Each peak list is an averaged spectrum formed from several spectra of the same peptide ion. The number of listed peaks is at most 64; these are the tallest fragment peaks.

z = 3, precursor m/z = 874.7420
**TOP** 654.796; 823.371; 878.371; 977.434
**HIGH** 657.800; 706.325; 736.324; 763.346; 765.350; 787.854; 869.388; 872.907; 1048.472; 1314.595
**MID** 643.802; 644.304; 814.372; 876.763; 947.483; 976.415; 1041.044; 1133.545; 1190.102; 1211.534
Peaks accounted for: 706.325 is y5, 763.346 is y6, 878.371 is y7, 977.434 is y8, 1048.472 is y9, 1211.534 is y10, 654.796 is y11 2+, 736.324 is y12 2+, 976.415 is y16 2+, 1314.595 is b13, 657.800 is b13 2+, 787.854 is b15 2+, 823.371 is b16 2+, 872.907 is b17 2+, 814.372 is b16-H2O 2+
Putative peptide: MGGGAIALHVEDYPYAVDGMDVWR (0.90)
Formula: C117H172N30O35S2
Theoretical neutral mass: 2621.2043 Da
Matched intensity: 79%
Bond coverage: 9 of 23

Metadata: The sample derives from Zea mays. Fragmentation used: CID.